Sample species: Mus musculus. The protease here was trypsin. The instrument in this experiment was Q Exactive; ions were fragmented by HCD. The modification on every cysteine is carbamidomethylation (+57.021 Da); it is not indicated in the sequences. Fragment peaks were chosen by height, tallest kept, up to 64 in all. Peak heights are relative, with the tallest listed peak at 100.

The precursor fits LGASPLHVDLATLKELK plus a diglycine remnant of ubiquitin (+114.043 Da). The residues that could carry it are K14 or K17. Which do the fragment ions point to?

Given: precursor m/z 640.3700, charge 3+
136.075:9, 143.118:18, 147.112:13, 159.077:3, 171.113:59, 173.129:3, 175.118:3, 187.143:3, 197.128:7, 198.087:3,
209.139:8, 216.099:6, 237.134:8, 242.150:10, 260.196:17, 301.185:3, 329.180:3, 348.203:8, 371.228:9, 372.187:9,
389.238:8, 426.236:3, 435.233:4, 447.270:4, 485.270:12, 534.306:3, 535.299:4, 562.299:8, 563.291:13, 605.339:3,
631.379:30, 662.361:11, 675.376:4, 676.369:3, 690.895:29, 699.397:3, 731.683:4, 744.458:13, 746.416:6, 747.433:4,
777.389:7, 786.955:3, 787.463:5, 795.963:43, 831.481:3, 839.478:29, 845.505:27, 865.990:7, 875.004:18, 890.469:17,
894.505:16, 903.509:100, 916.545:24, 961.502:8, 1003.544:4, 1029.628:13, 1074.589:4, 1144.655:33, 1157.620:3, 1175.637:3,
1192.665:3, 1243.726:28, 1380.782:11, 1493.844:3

y1 at 147.112, y2 at 260.196 and y3 at 389.238 can be explained by K14 but not by K17. The answer is K14, corresponding to LGASPLHVDLATLK(gg)ELK.

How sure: 0.99
Marked peaks: y16++ at 903.509, b2 at 171.113, y13++ at 795.963, y9 at 1144.655, y4 at 631.379, y11++ at 690.895, y14++ at 839.478, y10 at 1243.726, y6 at 845.505, y7 at 916.545, a2 at 143.118, y15++ at 875.004, b9 at 890.469, y2 at 260.196, y16-H2O++ at 894.505, y1 at 147.112, y5 at 744.458, y8 at 1029.628, int(LK(gg)E) at 485.270, y11 at 1380.782, b3 at 242.150, int(K(gg)E) at 372.187, y3-H2O at 371.228, int(HV-CO) at 209.139, int(PLH) at 348.203, y3 at 389.238, int(HV) at 237.134, int(PLHVD) at 562.299, y15-H2O++ at 865.990, int(GAS) at 216.099, y13-H2O++ isotope at 787.463, y12++ at 747.433, b11 at 1074.589, int(PLHVDL) at 675.376, b10 at 1003.544, int(SPLH) at 435.233, int(PLHV) at 447.270, int(AS) at 159.077, b12-H2O at 1157.620, int(GAS-H2O) at 198.087, y13-H2O++ at 786.955, a4 at 301.185, b4 at 329.180, b5 at 426.236, b7 at 676.369, b12 at 1175.637